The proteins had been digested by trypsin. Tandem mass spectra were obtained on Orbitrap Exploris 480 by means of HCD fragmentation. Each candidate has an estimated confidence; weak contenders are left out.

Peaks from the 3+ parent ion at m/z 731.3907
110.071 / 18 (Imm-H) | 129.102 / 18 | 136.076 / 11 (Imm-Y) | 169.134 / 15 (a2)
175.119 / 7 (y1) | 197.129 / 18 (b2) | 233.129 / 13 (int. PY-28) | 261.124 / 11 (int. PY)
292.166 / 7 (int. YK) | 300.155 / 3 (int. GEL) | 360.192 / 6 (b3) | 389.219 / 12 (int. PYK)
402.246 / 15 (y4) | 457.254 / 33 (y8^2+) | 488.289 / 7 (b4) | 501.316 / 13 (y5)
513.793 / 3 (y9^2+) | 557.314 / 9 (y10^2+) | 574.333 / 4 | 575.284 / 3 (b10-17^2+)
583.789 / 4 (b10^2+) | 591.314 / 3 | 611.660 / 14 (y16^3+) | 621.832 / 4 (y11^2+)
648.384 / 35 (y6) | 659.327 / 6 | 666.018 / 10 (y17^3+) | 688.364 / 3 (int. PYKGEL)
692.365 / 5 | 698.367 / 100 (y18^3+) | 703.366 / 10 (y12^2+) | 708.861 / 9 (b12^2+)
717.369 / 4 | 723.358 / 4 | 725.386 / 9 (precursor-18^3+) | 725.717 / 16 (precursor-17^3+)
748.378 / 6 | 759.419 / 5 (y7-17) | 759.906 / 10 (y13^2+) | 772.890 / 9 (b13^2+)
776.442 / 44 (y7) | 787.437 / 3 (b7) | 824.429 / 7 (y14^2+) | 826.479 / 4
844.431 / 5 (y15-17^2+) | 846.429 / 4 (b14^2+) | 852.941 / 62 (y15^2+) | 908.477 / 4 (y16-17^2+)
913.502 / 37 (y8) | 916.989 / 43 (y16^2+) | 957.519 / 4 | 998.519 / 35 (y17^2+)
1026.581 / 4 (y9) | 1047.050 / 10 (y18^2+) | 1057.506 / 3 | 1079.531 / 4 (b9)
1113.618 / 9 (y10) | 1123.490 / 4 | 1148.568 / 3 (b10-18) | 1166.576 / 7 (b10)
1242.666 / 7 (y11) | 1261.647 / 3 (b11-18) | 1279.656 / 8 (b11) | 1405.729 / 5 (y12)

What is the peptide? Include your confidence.
VPYKGELYESIHQFVGGLR
Confidence in the match: 0.99